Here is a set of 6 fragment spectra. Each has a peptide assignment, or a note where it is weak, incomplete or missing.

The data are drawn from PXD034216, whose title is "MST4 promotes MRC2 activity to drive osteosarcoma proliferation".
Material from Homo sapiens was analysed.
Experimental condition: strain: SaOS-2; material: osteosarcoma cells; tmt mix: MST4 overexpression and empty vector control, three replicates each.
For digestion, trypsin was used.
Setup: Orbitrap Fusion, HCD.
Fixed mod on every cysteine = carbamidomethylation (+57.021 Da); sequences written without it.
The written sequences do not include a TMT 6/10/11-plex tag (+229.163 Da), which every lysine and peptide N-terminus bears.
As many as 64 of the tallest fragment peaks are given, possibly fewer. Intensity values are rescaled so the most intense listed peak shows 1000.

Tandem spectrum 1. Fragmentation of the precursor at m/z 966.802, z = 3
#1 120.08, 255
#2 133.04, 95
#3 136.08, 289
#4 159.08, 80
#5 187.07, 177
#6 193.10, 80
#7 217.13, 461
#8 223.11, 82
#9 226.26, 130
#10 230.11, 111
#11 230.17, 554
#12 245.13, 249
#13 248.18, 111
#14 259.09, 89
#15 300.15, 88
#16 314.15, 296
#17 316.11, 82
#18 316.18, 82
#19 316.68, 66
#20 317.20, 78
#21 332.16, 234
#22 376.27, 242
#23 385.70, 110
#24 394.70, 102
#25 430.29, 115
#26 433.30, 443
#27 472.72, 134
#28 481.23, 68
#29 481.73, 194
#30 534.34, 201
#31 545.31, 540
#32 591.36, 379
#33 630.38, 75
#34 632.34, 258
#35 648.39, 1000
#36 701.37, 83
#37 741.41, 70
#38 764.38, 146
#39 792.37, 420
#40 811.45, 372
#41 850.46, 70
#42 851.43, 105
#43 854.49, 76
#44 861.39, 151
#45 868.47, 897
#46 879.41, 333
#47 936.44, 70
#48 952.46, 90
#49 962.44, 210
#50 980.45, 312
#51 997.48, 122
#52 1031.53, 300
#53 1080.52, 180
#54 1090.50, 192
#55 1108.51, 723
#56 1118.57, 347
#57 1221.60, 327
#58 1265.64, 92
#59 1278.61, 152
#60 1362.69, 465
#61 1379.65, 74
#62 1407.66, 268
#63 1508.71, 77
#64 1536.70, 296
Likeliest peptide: SLDSCSTQLGEEPFSYGYGGTGK
Assignment confidence: 0.99
Other contenders: nothing close
Ions assigned:
#1 120.08, 255 imm F
#2 133.04, 95 imm C(cam)
#3 136.08, 289 imm Y
#4 159.08, 80 internal-GT
#5 187.07, 177 internal-GE
#6 193.10, 80 none
#7 217.13, 461 internal-PF-CO
#8 223.11, 82 none
#9 226.26, 130 none
#10 230.11, 111 internal-TQ
#11 230.17, 554 tag ion
#12 245.13, 249 internal-PF
#13 248.18, 111 none
#14 259.09, 89 internal-EE
#15 300.15, 88 internal-LGE
#16 314.15, 296 internal-PFS-H2O
#17 316.11, 82 internal-GEE
#18 316.18, 82 y5-NH3++
#19 316.68, 66 none
#20 317.20, 78 b1
#21 332.16, 234 internal-PFS
#22 376.27, 242 y1
#23 385.70, 110 none
#24 394.70, 102 none
#25 430.29, 115 b2
#26 433.30, 443 y2
#27 472.72, 134 none
#28 481.23, 68 none
#29 481.73, 194 none
#30 534.34, 201 y3
#31 545.31, 540 b3
#32 591.36, 379 y4
#33 630.38, 75 y5-H2O
#34 632.34, 258 b4
#35 648.39, 1000 y5
#36 701.37, 83 none
#37 741.41, 70 none
#38 764.38, 146 a5
#39 792.37, 420 b5
#40 811.45, 372 y6
#41 850.46, 70 y7-H2O
#42 851.43, 105 none
#43 854.49, 76 none
#44 861.39, 151 b6-H2O
#45 868.47, 897 y7
#46 879.41, 333 b6
#47 936.44, 70 none
#48 952.46, 90 a7
#49 962.44, 210 b7-H2O
#50 980.45, 312 b7
#51 997.48, 122 none
#52 1031.53, 300 y8
#53 1080.52, 180 a8
#54 1090.50, 192 b8-H2O
#55 1108.51, 723 b8
#56 1118.57, 347 y9
#57 1221.60, 327 b9
#58 1265.64, 92 y10
#59 1278.61, 152 b10
#60 1362.69, 465 y11
#61 1379.65, 74 none
#62 1407.66, 268 b11
#63 1508.71, 77 a12
#64 1536.70, 296 b12

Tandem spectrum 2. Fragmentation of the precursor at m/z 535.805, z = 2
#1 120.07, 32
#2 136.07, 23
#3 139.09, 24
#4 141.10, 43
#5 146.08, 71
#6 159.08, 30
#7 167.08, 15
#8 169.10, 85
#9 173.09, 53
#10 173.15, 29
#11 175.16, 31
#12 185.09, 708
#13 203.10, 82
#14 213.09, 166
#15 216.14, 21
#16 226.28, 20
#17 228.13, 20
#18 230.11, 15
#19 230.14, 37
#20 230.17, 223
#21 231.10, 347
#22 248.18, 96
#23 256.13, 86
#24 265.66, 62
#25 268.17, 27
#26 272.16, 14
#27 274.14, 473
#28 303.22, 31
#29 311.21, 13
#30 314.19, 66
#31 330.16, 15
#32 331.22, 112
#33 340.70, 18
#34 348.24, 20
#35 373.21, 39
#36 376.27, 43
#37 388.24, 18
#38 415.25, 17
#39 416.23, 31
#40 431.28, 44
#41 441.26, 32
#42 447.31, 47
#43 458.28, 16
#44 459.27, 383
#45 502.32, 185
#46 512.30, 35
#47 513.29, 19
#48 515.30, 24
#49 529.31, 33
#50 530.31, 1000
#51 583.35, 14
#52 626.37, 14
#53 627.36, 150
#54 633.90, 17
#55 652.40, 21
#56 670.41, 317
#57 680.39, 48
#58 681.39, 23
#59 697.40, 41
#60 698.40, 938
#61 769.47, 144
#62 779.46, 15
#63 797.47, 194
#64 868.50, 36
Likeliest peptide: TQAPAVAT(-18.01)T
Assignment confidence: 0.75
Other contenders: TQAPAVATT(-18.01) (prob. 0.15)
Ions assigned under the best match:
#1 120.07, 32 y1
#2 136.07, 23 none
#3 139.09, 24 none
#4 141.10, 43 internal-AP-CO
#5 146.08, 71 none
#6 159.08, 30 none
#7 167.08, 15 none
#8 169.10, 85 internal-AP
#9 173.09, 53 none
#10 173.15, 29 none
#11 175.16, 31 none
#12 185.09, 708 y2-H2O
#13 203.10, 82 y2
#14 213.09, 166 none
#15 216.14, 21 none
#16 226.28, 20 none
#17 228.13, 20 none
#18 230.11, 15 none
#19 230.14, 37 none
#20 230.17, 223 tag ion
#21 231.10, 347 none
#22 248.18, 96 none
#23 256.13, 86 y3-H2O
#24 265.66, 62 none
#25 268.17, 27 internal-PAV
#26 272.16, 14 none
#27 274.14, 473 y3
#28 303.22, 31 a1
#29 311.21, 13 none
#30 314.19, 66 none
#31 330.16, 15 none
#32 331.22, 112 b1
#33 340.70, 18 none
#34 348.24, 20 none
#35 373.21, 39 y4
#36 376.27, 43 none
#37 388.24, 18 none
#38 415.25, 17 none
#39 416.23, 31 none
#40 431.28, 44 a2
#41 441.26, 32 b2-H2O
#42 447.31, 47 none
#43 458.28, 16 none
#44 459.27, 383 b2
#45 502.32, 185 a3
#46 512.30, 35 b3-H2O
#47 513.29, 19 none
#48 515.30, 24 none
#49 529.31, 33 none
#50 530.31, 1000 b3
#51 583.35, 14 none
#52 626.37, 14 none
#53 627.36, 150 b4
#54 633.90, 17 none
#55 652.40, 21 none
#56 670.41, 317 a5
#57 680.39, 48 b5-H2O
#58 681.39, 23 none
#59 697.40, 41 none
#60 698.40, 938 b5
#61 769.47, 144 a6
#62 779.46, 15 b6-H2O
#63 797.47, 194 b6
#64 868.50, 36 b7

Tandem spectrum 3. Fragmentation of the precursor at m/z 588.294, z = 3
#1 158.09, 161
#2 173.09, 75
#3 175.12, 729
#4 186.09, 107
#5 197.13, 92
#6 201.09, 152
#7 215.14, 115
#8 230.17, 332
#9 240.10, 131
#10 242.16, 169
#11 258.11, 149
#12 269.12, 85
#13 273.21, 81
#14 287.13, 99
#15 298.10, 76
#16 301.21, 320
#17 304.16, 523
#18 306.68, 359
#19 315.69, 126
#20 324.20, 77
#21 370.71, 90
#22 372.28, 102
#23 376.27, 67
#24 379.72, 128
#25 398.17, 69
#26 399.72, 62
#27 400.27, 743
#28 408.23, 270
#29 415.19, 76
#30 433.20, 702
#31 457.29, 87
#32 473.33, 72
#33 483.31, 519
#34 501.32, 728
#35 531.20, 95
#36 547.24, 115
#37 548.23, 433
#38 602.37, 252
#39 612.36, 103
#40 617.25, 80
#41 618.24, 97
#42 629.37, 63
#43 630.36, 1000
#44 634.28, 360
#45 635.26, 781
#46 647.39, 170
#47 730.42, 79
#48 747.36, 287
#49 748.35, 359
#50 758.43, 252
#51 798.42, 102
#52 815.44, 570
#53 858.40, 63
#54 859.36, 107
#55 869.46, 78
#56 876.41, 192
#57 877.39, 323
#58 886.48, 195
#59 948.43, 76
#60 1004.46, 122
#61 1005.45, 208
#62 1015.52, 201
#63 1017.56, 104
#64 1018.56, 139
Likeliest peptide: AVTEQGAELSN(+0.98)EER
Assignment confidence: 0.99
Other contenders: nothing close
Ions assigned:
#1 158.09, 161 y1-NH3
#2 173.09, 75 internal-AE-CO
#3 175.12, 729 y1
#4 186.09, 107 internal-QG
#5 197.13, 92 none
#6 201.09, 152 internal-AE
#7 215.14, 115 none
#8 230.17, 332 tag ion
#9 240.10, 131 internal-EQ-H2O
#10 242.16, 169 none
#11 258.11, 149 internal-EQ
#12 269.12, 85 none
#13 273.21, 81 a1
#14 287.13, 99 y2-NH3
#15 298.10, 76 none
#16 301.21, 320 b1
#17 304.16, 523 y2
#18 306.68, 359 none
#19 315.69, 126 none
#20 324.20, 77 none
#21 370.71, 90 none
#22 372.28, 102 a2
#23 376.27, 67 none
#24 379.72, 128 none
#25 398.17, 69 none
#26 399.72, 62 none
#27 400.27, 743 b2
#28 408.23, 270 none
#29 415.19, 76 y3-H2O
#30 433.20, 702 y3
#31 457.29, 87 none
#32 473.33, 72 a3
#33 483.31, 519 b3-H2O
#34 501.32, 728 b3
#35 531.20, 95 y4-NH3
#36 547.24, 115 none
#37 548.23, 433 y4
#38 602.37, 252 a4
#39 612.36, 103 b4-H2O
#40 617.25, 80 y5-H2O
#41 618.24, 97 y5-NH3
#42 629.37, 63 none
#43 630.36, 1000 b4
#44 634.28, 360 none
#45 635.26, 781 y5
#46 647.39, 170 none
#47 730.42, 79 a5
#48 747.36, 287 none
#49 748.35, 359 y6
#50 758.43, 252 b5
#51 798.42, 102 b6-NH3
#52 815.44, 570 b6
#53 858.40, 63 none
#54 859.36, 107 none
#55 869.46, 78 b7-NH3
#56 876.41, 192 none
#57 877.39, 323 y7
#58 886.48, 195 b7
#59 948.43, 76 y8
#60 1004.46, 122 none
#61 1005.45, 208 y9
#62 1015.52, 201 b8
#63 1017.56, 104 none
#64 1018.56, 139 none

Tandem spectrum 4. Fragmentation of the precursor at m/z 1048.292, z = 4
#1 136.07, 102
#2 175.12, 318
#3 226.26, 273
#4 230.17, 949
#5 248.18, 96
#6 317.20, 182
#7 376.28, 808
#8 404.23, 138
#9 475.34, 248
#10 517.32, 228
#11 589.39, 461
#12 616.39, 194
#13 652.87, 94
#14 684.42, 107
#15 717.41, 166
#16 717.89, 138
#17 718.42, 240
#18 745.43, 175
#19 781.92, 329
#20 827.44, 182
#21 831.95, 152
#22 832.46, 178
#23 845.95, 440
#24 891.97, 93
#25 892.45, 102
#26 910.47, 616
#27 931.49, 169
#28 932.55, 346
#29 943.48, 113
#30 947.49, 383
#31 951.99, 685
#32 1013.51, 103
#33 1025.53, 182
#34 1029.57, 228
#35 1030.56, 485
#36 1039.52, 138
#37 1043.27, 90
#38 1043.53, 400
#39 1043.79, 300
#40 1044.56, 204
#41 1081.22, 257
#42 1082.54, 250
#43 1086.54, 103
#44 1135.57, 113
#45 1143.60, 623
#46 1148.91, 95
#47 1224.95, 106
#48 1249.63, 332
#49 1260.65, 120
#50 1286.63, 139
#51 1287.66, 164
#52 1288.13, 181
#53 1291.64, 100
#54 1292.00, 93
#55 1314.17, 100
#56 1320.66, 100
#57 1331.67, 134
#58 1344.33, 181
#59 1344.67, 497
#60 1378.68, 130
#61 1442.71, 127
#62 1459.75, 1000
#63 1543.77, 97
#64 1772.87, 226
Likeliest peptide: SSLVESDKEEQPDFLPRPTDGAASELSSIQNLNR via the M+2 peak
Assignment confidence: 0.99
Other contenders: nothing close
Ions assigned:
#1 136.07, 102 none
#2 175.12, 318 y1
#3 226.26, 273 none
#4 230.17, 949 tag ion
#5 248.18, 96 none
#6 317.20, 182 b1
#7 376.28, 808 none
#8 404.23, 138 b2
#9 475.34, 248 none
#10 517.32, 228 b3
#11 589.39, 461 none
#12 616.39, 194 b4
#13 652.87, 94 b8++
#14 684.42, 107 none
#15 717.41, 166 none
#16 717.89, 138 none
#17 718.42, 240 none
#18 745.43, 175 b5
#19 781.92, 329 b10++
#20 827.44, 182 y7-NH3
#21 831.95, 152 none
#22 832.46, 178 b6
#23 845.95, 440 b11++
#24 891.97, 93 none
#25 892.45, 102 none
#26 910.47, 616 b20+++
#27 931.49, 169 y8
#28 932.55, 346 none
#29 943.48, 113 b13-NH3++
#30 947.49, 383 b7
#31 951.99, 685 b13++
#32 1013.51, 103 y19++
#33 1025.53, 182 b14++
#34 1029.57, 228 none
#35 1030.56, 485 none
#36 1039.52, 138 none
#37 1043.27, 90 p-H2O++++
#38 1043.53, 400 p-NH3++++
#39 1043.79, 300 p-NH3++++ isotope
#40 1044.56, 204 none
#41 1081.22, 257 y27+++
#42 1082.54, 250 none
#43 1086.54, 103 b26+++
#44 1135.57, 113 none
#45 1143.60, 623 y21++
#46 1148.91, 95 none
#47 1224.95, 106 b30+++
#48 1249.63, 332 y23++
#49 1260.65, 120 y11
#50 1286.63, 139 none
#51 1287.66, 164 none
#52 1288.13, 181 none
#53 1291.64, 100 none
#54 1292.00, 93 none
#55 1314.17, 100 none
#56 1320.66, 100 none
#57 1331.67, 134 none
#58 1344.33, 181 none
#59 1344.67, 497 none
#60 1378.68, 130 none
#61 1442.71, 127 y26++
#62 1459.75, 1000 y14
#63 1543.77, 97 none
#64 1772.87, 226 y17

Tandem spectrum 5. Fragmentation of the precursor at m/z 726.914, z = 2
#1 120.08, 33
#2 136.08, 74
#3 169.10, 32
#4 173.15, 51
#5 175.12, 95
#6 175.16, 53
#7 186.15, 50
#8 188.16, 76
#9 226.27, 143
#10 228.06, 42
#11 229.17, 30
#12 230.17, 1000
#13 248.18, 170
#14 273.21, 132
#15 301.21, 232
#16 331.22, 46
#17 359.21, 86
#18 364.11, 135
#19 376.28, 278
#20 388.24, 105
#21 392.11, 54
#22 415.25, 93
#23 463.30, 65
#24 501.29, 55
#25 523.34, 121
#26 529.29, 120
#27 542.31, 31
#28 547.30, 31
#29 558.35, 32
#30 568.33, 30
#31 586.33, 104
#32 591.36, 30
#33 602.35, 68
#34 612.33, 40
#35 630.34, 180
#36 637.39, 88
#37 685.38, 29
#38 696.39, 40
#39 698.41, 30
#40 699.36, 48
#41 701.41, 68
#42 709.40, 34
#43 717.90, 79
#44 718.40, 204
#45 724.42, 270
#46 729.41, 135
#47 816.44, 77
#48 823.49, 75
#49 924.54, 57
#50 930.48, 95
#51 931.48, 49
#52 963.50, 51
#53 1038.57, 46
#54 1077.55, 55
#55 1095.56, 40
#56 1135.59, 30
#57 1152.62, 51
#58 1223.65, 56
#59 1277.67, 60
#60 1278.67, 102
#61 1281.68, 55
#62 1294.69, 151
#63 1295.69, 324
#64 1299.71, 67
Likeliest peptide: ANNTVSNFK
Assignment confidence: 0.99
Other contenders: nothing close
Ions assigned:
#1 120.08, 33 imm F
#2 136.08, 74 none
#3 169.10, 32 none
#4 173.15, 51 none
#5 175.12, 95 none
#6 175.16, 53 none
#7 186.15, 50 none
#8 188.16, 76 none
#9 226.27, 143 none
#10 228.06, 42 none
#11 229.17, 30 none
#12 230.17, 1000 tag ion
#13 248.18, 170 none
#14 273.21, 132 a1
#15 301.21, 232 b1
#16 331.22, 46 none
#17 359.21, 86 none
#18 364.11, 135 none
#19 376.28, 278 y1
#20 388.24, 105 none
#21 392.11, 54 none
#22 415.25, 93 b2
#23 463.30, 65 none
#24 501.29, 55 a3
#25 523.34, 121 y2
#26 529.29, 120 b3
#27 542.31, 31 none
#28 547.30, 31 none
#29 558.35, 32 none
#30 568.33, 30 none
#31 586.33, 104 none
#32 591.36, 30 none
#33 602.35, 68 a4
#34 612.33, 40 b4-H2O
#35 630.34, 180 b4
#36 637.39, 88 y3
#37 685.38, 29 none
#38 696.39, 40 none
#39 698.41, 30 none
#40 699.36, 48 none
#41 701.41, 68 a5
#42 709.40, 34 none
#43 717.90, 79 p-H2O++
#44 718.40, 204 p-NH3++
#45 724.42, 270 y4
#46 729.41, 135 b5
#47 816.44, 77 b6
#48 823.49, 75 y5
#49 924.54, 57 y6
#50 930.48, 95 b7
#51 931.48, 49 none
#52 963.50, 51 none
#53 1038.57, 46 y7
#54 1077.55, 55 b8
#55 1095.56, 40 none
#56 1135.59, 30 y8-NH3
#57 1152.62, 51 y8
#58 1223.65, 56 none
#59 1277.67, 60 none
#60 1278.67, 102 none
#61 1281.68, 55 none
#62 1294.69, 151 none
#63 1295.69, 324 none
#64 1299.71, 67 none

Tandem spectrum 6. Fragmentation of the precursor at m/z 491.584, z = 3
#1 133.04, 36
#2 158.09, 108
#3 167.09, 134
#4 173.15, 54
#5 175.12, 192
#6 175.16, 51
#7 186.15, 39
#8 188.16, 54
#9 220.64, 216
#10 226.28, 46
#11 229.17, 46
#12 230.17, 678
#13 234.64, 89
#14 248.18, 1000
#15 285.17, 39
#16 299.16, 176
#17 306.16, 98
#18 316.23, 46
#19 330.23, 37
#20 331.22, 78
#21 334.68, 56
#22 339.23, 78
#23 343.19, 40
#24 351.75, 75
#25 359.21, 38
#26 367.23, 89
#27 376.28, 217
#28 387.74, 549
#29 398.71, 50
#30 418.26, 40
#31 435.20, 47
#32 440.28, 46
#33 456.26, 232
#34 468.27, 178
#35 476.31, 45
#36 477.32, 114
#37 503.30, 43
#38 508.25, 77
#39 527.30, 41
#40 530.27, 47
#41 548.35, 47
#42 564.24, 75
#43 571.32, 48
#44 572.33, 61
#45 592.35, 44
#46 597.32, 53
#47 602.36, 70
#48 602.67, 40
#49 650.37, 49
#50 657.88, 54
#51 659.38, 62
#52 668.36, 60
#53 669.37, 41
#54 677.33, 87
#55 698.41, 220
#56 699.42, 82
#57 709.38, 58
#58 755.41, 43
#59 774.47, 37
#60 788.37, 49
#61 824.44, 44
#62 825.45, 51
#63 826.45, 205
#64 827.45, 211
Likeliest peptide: THEAQIQ(+0.98)EMR
Assignment confidence: 0.99
Other contenders: nothing close
Ions assigned:
#1 133.04, 36 none
#2 158.09, 108 y1-NH3
#3 167.09, 134 none
#4 173.15, 54 none
#5 175.12, 192 y1
#6 175.16, 51 none
#7 186.15, 39 none
#8 188.16, 54 none
#9 220.64, 216 none
#10 226.28, 46 none
#11 229.17, 46 none
#12 230.17, 678 tag ion
#13 234.64, 89 b2++
#14 248.18, 1000 none
#15 285.17, 39 none
#16 299.16, 176 b3++
#17 306.16, 98 y2
#18 316.23, 46 none
#19 330.23, 37 none
#20 331.22, 78 b1
#21 334.68, 56 b4++
#22 339.23, 78 none
#23 343.19, 40 none
#24 351.75, 75 none
#25 359.21, 38 none
#26 367.23, 89 none
#27 376.28, 217 none
#28 387.74, 549 none
#29 398.71, 50 b5++
#30 418.26, 40 none
#31 435.20, 47 y3
#32 440.28, 46 a2
#33 456.26, 232 none
#34 468.27, 178 b2
#35 476.31, 45 none
#36 477.32, 114 none
#37 503.30, 43 none
#38 508.25, 77 none
#39 527.30, 41 none
#40 530.27, 47 none
#41 548.35, 47 none
#42 564.24, 75 y4
#43 571.32, 48 none
#44 572.33, 61 none
#45 592.35, 44 none
#46 597.32, 53 b3
#47 602.36, 70 none
#48 602.67, 40 none
#49 650.37, 49 none
#50 657.88, 54 none
#51 659.38, 62 none
#52 668.36, 60 b4
#53 669.37, 41 none
#54 677.33, 87 y5
#55 698.41, 220 none
#56 699.42, 82 none
#57 709.38, 58 none
#58 755.41, 43 none
#59 774.47, 37 none
#60 788.37, 49 none
#61 824.44, 44 none
#62 825.45, 51 none
#63 826.45, 205 none
#64 827.45, 211 none